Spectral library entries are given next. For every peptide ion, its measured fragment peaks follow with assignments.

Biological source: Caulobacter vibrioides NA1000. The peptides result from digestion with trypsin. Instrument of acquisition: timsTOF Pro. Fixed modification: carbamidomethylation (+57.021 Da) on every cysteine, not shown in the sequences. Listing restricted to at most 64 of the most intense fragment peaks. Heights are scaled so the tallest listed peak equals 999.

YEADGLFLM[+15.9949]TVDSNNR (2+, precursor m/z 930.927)
252.100 21
253.079 22
265.112 54
265.120 30 "a2+"
275.172 18
364.149 113 "b3+"
392.187 20
399.208 18
403.208 29 "y3+"
432.239 19
435.194 18
436.146 18
458.226 19
468.175 22
468.737 21
479.178 30 "b4+"
480.179 38
486.221 25
489.187 18
490.235 136 "y4+"
504.248 28
536.195 35 "b5+"
546.286 50
581.233 21
586.464 21
588.312 38
605.261 200 "y5+"
613.275 18
614.274 57
621.285 49 "a6+"
631.264 29 "b6-H2O+"
633.273 41
649.284 187 "b6+"
683.268 36
704.332 88 "y6+"
707.304 22
747.507 36
766.372 19
768.354 57 "a7+"
796.351 67 "b7+"
805.381 245 "y7+"
806.416 23
810.389 39
881.441 18
888.423 46
891.427 28 "b8-H2O+"
893.417 18
898.940 31
908.446 28
910.451 30
917.898 20
932.962 19
936.403 40
952.418 141 "y8+"
1001.499 22 "y9-CH4SO+"
1065.513 193 "y9+"
1085.591 22
1148.584 41
1212.558 219 "y10+"
1238.577 26 "b11-H2O+"
1256.580 41 "b11+"
1568.744 96 "y14+"
1842.828 183
1860.843 999 "parent+"
Posterior probability: 99%

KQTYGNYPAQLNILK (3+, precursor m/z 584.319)
260.195 23 "y2+"
261.121 13
290.113 13
297.159 49 "int PAQ"
335.136 16 "int YGN"
339.166 12
358.212 14 "b3+"
373.280 26 "y3+"
405.693 17
406.195 35
410.241 37 "int PAQL"
411.203 14
414.204 31
436.179 15
470.204 14
470.272 13
487.324 50 "y4+"
502.231 13
503.270 25
507.259 24
521.273 36 "b4+"
524.283 59 "int PAQLN"
530.312 33 "y9++"
540.318 17
560.282 15 "b5-H2O+"
574.256 17
578.295 61 "b5+"
581.309 13
591.287 18
593.302 31
599.250 31
600.408 114 "y5+"
619.338 26
631.279 12
631.317 17
637.368 81 "int PAQLNI"
639.281 15
647.312 14
657.300 67
674.330 18 "b6-H2O+"
675.310 172 "b6-NH3+"
692.338 461 "b6+"
694.360 29
697.341 15
710.266 17
710.444 54
722.463 12
728.463 223 "y6+"
733.425 13
744.363 19
750.450 37
782.481 37 "y7-NH3+"
793.365 30
799.504 246 "y7+"
820.358 19
827.405 46 "a7+"
838.374 87 "b7-NH3+"
855.400 279 "b7+"
878.533 22
879.533 43 "y8-NH3+"
890.403 15
896.556 999 "y8+"
937.435 13
1005.485 13 "b9-H2O+"
Posterior probability: 99%

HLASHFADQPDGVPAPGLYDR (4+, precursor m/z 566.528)
210.076 74
270.106 263
273.644 134 "b5++"
296.134 64 "int ASH"
325.173 63
347.178 75 "b6++"
360.688 430 "y6++"
391.243 69
410.221 67
425.196 74
431.206 81 "b8-H2O++"
431.235 99
436.178 97 "y3-NH3+"
440.722 70
444.734 76 "y8++"
453.208 325 "y3+"
471.199 63 "int HFAD"
481.724 65
486.724 61
495.724 143 "b9-NH3++"
496.623 91
518.282 131
528.266 78 "b5-H2O+"
530.259 76
534.801 84
543.759 79 "b10-H2O++"
545.274 112
546.261 82 "int PGLYD"
549.266 68 "y4-NH3+"
597.336 81
600.254 69
601.256 69
610.275 233 "b11++"
623.317 841 "y5+"
628.331 110
629.268 75
630.275 103 "b12-NH3++"
637.818 83
638.792 129 "b12++"
639.291 148 "b12++ iso1"
660.336 135
665.357 66 "a6+"
688.323 134 "b13++"
693.353 72 "b6+"
702.880 75
703.346 134 "y6-NH3+"
715.354 63
720.368 985 "y6+"
723.387 66
739.324 78
757.319 73
759.368 73
791.409 157 "y7+"
792.406 181
870.423 63
879.409 908 "b8+"
881.416 131
888.450 515 "y8+"
896.441 341
979.485 138
991.389 83
1007.471 999 "b9+"
1009.454 182
1009.500 151
Posterior probability: 99%

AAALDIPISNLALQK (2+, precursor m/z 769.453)
209.129 15
214.117 39 "b3+"
282.183 20
299.204 34
300.153 130 "int ALD"
300.212 23
311.133 69
326.170 16 "int DIP"
327.203 41 "b4+"
329.141 26
371.191 118 "int AALD"
385.245 23
386.210 22
388.260 55 "y3+"
395.268 27
413.238 83 "int ALDI"
424.216 95 "b5-H2O+"
424.229 37
431.298 14
439.257 48 "int LDIP"
442.229 542 "b5+"
456.283 25
459.293 42 "y4+"
471.288 19
484.273 49
499.294 18
508.275 26
510.296 39
511.296 42
525.307 72
527.320 76 "a6+"
537.300 40 "b6-H2O+"
553.297 16
555.313 150 "b6+"
568.348 21
572.373 24 "y5+"
579.308 18
596.342 34 "int PISNLA"
652.366 24 "b7+"
675.342 16
686.417 36 "y6+"
693.355 21
709.426 46
711.357 29
755.437 17 "y7-H2O+"
759.908 50
765.767 17
773.450 125 "y7+"
788.430 23
822.502 30
837.484 53
884.523 15
886.543 44 "y8+"
966.527 18 "b10+"
967.550 45
983.589 999 "y9+"
1096.652 32
1096.680 51 "y10+"
1151.648 18
1211.705 139 "y11+"
1324.782 63 "y12+"
1326.805 15
1520.795 33
1537.748 42
Posterior probability: 99%

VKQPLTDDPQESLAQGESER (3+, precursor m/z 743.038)
294.180 52
344.157 52 "y6-H2O++"
355.164 52 "int PQE"
356.222 41
356.233 41 "b3+"
358.230 40
389.179 36
391.194 55 "y3+"
424.183 55
427.217 85 "int PLTD"
431.726 37
442.198 46
495.288 71
502.224 44 "y4-H2O+"
520.236 47 "y4+"
521.240 79
539.211 36
541.262 47
542.233 41
542.249 79 "int PLTDD"
557.217 46
561.794 52 "b10++"
566.365 72 "b5+"
566.382 45
577.258 573 "y5+"
647.324 40
648.799 71
652.315 92
665.817 103 "y12++"
666.313 207
667.414 146 "b6+"
667.839 47
677.836 38
687.299 44 "y6-H2O+"
703.368 49
705.317 553 "y6+"
718.877 68
724.323 37
725.013 41
726.908 38
727.373 64
737.698 40
749.340 50
752.881 55 "b14-H2O++"
759.331 119 "y7-NH3+"
764.441 44 "b7-H2O+"
776.352 999 "y7+"
813.411 38
826.406 36
889.441 202 "y8+"
897.470 220 "b8+"
900.486 44
976.474 256 "y9+"
1087.509 60 "y10-H2O+"
1105.501 70 "y10+"
1233.599 125 "b11-H2O+"
1251.620 274 "b11+"
1320.653 100 "b12-H2O+"
1338.658 282 "b12+"
1422.742 169
1433.736 152 "b13-H2O+"
1522.774 129 "b14+"
1644.704 112 "y15-NH3+"
1871.868 185 "y17+"
Posterior probability: 99%